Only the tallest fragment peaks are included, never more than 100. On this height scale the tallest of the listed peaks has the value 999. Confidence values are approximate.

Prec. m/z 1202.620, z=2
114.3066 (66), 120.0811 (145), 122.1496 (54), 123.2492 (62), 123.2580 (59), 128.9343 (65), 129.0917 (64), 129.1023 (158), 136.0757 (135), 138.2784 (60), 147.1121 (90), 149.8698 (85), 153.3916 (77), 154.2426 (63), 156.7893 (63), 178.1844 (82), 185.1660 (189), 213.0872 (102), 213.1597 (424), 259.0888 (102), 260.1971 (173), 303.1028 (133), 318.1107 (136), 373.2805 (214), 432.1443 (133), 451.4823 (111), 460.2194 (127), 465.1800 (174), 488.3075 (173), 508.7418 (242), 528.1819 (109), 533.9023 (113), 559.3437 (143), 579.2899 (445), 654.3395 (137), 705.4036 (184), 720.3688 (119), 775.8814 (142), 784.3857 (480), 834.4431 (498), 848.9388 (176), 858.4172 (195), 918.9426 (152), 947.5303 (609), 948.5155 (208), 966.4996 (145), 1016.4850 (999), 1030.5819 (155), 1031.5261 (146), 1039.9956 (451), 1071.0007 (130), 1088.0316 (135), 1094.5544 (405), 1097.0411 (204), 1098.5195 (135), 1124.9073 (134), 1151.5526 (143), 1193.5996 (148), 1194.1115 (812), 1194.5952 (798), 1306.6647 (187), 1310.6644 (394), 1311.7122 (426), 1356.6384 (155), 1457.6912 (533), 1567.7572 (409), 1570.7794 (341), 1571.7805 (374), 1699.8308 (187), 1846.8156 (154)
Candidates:
1) IVIAGNHELTFDQEFMADLIK, almost certain, 99%
Elemental formula: C109H170N26O33S; Explained intensity: 61%; Backbone bonds with an ion: 15 of 20; From protein: Metallophosphoesterase domain-containing protein 1 (MPPED1, O15442); Position in protein: 144-164; Residues whose order the peaks leave open: I1-V2, A4-N6, F11-D12, F15-M16
Assigned peaks: 147.11 [y1] | 260.20 [y2] | 373.28 [y3] | 488.31 [y4] | 559.34 [y5] | 966.50 [y8] | 1094.55 [y9] | 1356.64 [y11] | 1457.69 [y12] | 1570.78 [y13] | 1699.83 [y14] | 918.94 [y15²⁺] | 1040.00 [y18²⁺] | 213.16 [b2] | 705.40 [b7] | 834.44 [b8] | 947.53 [b9] | 1310.66 [b12] | 1567.76 [b14] | 784.39 [b14²⁺] | 1016.49 [b18²⁺] | 129.10 [y1-H2O] | 1088.03 [y19-NH3²⁺] | 775.88 [b14-NH3²⁺] | 185.17 [a2] | 1193.60 [prec-H2O²⁺] | 1194.11 [prec-NH3²⁺] | 318.11 [int(MAD)] | 465.18 [int(FMAD)] | 120.08 [immonium F] | 1571.78 [y13 M+1]

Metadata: Species: Homo sapiens. The proteins were cleaved with trypsin. The experiment used HCD for fragmentation.